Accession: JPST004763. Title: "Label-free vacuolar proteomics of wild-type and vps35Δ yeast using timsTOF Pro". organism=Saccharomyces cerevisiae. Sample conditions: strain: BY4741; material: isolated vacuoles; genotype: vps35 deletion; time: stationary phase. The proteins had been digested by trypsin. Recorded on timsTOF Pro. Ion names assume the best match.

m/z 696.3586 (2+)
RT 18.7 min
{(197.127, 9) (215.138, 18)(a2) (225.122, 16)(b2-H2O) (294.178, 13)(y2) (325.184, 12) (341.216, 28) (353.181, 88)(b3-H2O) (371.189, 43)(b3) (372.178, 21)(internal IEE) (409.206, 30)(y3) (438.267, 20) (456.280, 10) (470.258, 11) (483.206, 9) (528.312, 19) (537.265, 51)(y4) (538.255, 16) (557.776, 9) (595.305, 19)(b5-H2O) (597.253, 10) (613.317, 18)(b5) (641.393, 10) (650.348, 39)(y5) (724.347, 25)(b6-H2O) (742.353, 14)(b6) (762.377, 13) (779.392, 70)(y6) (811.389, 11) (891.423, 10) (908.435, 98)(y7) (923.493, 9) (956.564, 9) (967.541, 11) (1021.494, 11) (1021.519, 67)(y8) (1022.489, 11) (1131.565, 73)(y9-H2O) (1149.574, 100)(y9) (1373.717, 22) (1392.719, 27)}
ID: EIQIEELQDFK
ID confidence: 99%
Molecular formula: C62H98N14O22; Error: +3.3 ppm; Share of listed intensity explained: 73%; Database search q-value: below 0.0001